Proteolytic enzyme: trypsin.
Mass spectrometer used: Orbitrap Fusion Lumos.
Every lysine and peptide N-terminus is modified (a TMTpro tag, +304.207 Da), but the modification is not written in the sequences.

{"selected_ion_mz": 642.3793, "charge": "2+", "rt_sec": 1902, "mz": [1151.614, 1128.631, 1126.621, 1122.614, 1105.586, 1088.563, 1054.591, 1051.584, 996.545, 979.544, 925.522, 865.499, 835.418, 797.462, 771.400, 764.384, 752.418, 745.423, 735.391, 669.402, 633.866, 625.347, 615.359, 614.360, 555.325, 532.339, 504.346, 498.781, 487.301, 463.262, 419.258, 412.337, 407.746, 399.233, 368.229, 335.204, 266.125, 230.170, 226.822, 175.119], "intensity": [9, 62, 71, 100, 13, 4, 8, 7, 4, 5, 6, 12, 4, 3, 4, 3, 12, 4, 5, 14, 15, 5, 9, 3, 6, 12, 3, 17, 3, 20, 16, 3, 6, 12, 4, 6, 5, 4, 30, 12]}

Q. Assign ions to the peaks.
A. b5^2 463.262, b6^2 498.781, b1 419.258, parent-17^2 633.866, b3 669.402, b4^2 399.233, y6 752.418, y7 865.499, y1 175.119, b2 532.339, y5 615.359, b5 925.522, b7^2 555.325, y6-17 735.391, b6 996.545, y4 487.301, a2 504.346, b4 797.462

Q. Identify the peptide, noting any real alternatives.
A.
1. NIHQQALR [0.99]

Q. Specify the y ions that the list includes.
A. y1, y4, y5, y6 and y7.

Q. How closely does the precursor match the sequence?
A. m/z (calc) = 642.3788; error = +0.8 ppm.

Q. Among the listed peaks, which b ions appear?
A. b1, b2, b3, b4, b5, b6 and b7.